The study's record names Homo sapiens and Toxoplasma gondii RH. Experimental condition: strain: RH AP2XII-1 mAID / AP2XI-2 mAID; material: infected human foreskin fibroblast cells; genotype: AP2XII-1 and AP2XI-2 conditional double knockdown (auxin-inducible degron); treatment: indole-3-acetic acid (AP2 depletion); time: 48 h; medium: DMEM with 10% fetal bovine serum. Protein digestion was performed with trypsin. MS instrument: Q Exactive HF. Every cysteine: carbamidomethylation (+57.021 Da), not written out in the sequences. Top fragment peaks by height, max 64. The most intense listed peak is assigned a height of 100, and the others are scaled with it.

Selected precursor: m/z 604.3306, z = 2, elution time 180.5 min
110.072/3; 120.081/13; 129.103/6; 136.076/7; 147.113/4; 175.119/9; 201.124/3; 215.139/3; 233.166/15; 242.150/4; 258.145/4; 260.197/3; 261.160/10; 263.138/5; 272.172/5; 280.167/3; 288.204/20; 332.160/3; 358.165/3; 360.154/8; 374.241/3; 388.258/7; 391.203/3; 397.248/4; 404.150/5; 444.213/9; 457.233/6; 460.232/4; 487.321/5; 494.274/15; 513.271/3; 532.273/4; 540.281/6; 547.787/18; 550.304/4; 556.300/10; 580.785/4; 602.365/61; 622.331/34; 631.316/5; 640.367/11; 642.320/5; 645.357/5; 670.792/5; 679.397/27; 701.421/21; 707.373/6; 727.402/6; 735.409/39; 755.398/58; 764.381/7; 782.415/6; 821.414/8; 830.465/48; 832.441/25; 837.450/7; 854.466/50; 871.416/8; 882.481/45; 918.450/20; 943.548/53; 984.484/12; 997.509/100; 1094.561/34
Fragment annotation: 175.119 y1 +R; 494.274 y4 +GVY; 622.331 y5 +Q; 735.409 y6 +L; 882.481 y7 +F; 997.509 y8 +D; 1094.561 y9 +P; 547.787 y9^2; 360.154 internal-PDF; 120.081 imm. F; 136.076 imm. Y
Best hit: LPDFLQGVYR
Conf.: 0.99
Calculated mass: 1206.6397 Da | Mass error: +5.7 ppm | Share of listed intensity explained: 34% | Bond coverage: 7 of 9 | Protein: CBF/Mak21 family protein (BN1205_099140, A0A125YUK5) | Taxon: Toxoplasma gondii | Precursor neutral mass: 1206.647 Da